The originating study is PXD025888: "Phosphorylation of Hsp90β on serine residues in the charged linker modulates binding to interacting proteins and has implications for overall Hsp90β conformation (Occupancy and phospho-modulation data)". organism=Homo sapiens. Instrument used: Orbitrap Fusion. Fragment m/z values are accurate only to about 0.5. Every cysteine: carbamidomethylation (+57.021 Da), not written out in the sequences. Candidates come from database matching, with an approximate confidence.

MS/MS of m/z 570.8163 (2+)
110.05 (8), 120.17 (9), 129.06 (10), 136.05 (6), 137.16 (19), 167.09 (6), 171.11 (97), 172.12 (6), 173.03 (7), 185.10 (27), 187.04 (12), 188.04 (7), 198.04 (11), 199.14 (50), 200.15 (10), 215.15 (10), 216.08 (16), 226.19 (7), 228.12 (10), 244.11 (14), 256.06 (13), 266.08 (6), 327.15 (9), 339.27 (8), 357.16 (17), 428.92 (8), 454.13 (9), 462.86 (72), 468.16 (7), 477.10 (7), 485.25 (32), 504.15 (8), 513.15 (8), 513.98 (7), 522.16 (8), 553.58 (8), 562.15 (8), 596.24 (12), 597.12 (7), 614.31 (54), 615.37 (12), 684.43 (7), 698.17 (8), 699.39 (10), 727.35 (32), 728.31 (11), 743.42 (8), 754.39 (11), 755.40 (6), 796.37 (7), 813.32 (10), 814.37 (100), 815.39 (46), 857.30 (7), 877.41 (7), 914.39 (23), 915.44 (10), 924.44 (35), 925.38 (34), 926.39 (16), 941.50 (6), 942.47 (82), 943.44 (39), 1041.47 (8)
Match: VVQSLEQTAR[Label:13C(6)15N(4)]
Certainty: secure, 99%
Chemical formula: C41[13C]6H83N11[15N]4O17 | Explained intensity: 57% | Bonds covered: 9 of 9 | From protein: Translin (TSN, Q15631) | Taxon: Homo sapiens
Fragment matches:
110.05 8 none
120.17 9 none
129.06 10 none
136.05 6 none
137.16 19 none
167.09 6 y1-H2O
171.11 97 a2
172.12 6 none
173.03 7 none
185.10 27 y1
187.04 12 none
188.04 7 none
198.04 11 none
199.14 50 b2
200.15 10 none
215.15 10 none
216.08 16 none
226.19 7 none
228.12 10 none
244.11 14 none
256.06 13 y2
266.08 6 none
327.15 9 b3
339.27 8 y3-H2O
357.16 17 y3
428.92 8 none
454.13 9 none
462.86 72 none
468.16 7 y4-NH3
477.10 7 none
485.25 32 y4
504.15 8 none
513.15 8 none
513.98 7 none
522.16 8 none
553.58 8 none
562.15 8 none
596.24 12 y5-H2O
597.12 7 none
614.31 54 y5
615.37 12 y5 isotope
684.43 7 none
698.17 8 none
699.39 10 none
727.35 32 y6
728.31 11 y6 isotope
743.42 8 none
754.39 11 none
755.40 6 none
796.37 7 y7-H2O
813.32 10 none
814.37 100 y7
815.39 46 y7 isotope
857.30 7 none
877.41 7 none
914.39 23 none
915.44 10 none
924.44 35 none
925.38 34 none
926.39 16 none
941.50 6 none
942.47 82 y8
943.44 39 y8 isotope
1041.47 8 y9